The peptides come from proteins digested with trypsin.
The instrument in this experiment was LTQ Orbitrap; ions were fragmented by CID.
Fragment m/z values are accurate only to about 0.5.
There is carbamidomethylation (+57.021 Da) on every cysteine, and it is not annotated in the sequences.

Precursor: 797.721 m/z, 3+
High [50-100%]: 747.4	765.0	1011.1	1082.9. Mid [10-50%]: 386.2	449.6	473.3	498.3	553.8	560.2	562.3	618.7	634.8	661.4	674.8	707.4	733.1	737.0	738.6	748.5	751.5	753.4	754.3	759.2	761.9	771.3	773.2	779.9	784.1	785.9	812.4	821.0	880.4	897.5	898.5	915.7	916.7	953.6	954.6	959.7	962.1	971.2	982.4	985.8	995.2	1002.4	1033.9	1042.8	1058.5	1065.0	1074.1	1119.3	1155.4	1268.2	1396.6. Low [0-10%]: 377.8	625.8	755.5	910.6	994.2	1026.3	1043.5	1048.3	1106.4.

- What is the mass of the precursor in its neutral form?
  Computed: 2390.141 Da. Method: (m/z − 1.00728) × 3.

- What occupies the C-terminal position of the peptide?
  Arginine, symbol R.

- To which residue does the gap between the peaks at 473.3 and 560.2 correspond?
  With a residue mass of 87.0, serine (S) matches the gap of 86.9.

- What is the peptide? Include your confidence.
  LIGSPPWFGSLIQGS[+79.9663]PNSSPNR
P(correct): 99%

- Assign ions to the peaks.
  y3 386.2, y4 473.3, y5 560.2, y7 771.3, y9 995.2, y9²⁺ 498.3, y10²⁺ 562.3, y11²⁺ 618.7, y14²⁺ 747.4, y15²⁺ 821.0, y18²⁺ 1011.1, y20²⁺ 1082.9, b7 751.5, b8 898.5, b11 1155.4, b12²⁺ 634.8, b13 1396.6, y7-H2O 753.4, y7-NH3 754.3, y10-NH3 1106.4, b8-H2O 880.4, b15-H3PO4²⁺ 761.9, b19-H3PO4²⁺ 954.6, y18-H3PO4²⁺ or y17²⁺ 962.1, prec-H3PO4³⁺ 765.0, y7-NH3 isotope 755.5

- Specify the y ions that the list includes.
  y3, y4, y5, y7, y9, y10, y11, y14, y15, y18 and y20.

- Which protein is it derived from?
  Inactive serine/threonine-protein kinase TEX14 (Tex14, Q7M6U3), residues 172 to 193.

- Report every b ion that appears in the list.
  b7, b8, b11, b12 and b13.

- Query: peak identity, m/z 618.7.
  The ion observed at m/z 618.7 is y11²⁺. It represents the last 11 residues (IQGSPNSSPNR), charge 2+.